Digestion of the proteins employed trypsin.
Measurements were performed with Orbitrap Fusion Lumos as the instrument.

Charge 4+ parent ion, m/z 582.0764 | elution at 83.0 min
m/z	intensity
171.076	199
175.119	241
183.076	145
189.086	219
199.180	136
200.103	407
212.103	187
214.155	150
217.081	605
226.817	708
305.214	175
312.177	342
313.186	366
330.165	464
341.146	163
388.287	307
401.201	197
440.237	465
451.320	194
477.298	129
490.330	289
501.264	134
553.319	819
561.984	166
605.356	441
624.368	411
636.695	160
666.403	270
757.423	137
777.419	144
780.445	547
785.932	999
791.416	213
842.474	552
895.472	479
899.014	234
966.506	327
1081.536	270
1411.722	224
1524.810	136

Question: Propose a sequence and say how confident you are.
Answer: TDIAQLLGK[+304.2071]DADNLLQHR
Est. probability: 0.99
Competing matches: none

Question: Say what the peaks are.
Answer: 175.119 = y1; 312.177 = y2; 440.237 = y3; 553.319 = y4; 666.403 = y5; 780.445 = y6; 895.472 = y7; 966.506 = y8; 1081.536 = y9; 757.423 = y10++; 785.932 = y11++; 842.474 = y12++; 561.984 = y12+++; 899.014 = y13++; 217.081 = b2; 330.165 = b3; 401.201 = b4; 777.419 = y11-NH3++; 189.086 = a2; 200.103 = int. AQ; 313.186 = int. IAQ; 490.330 = int. GK[+304.2071]; 605.356 = int. GK[+304.2071]D; 305.214 = whole tag

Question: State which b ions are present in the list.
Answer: b2, b3 and b4.

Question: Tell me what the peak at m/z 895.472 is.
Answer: m/z 895.472 is due to y7, that is, the last 7 residues (DNLLQHR), charge 1+.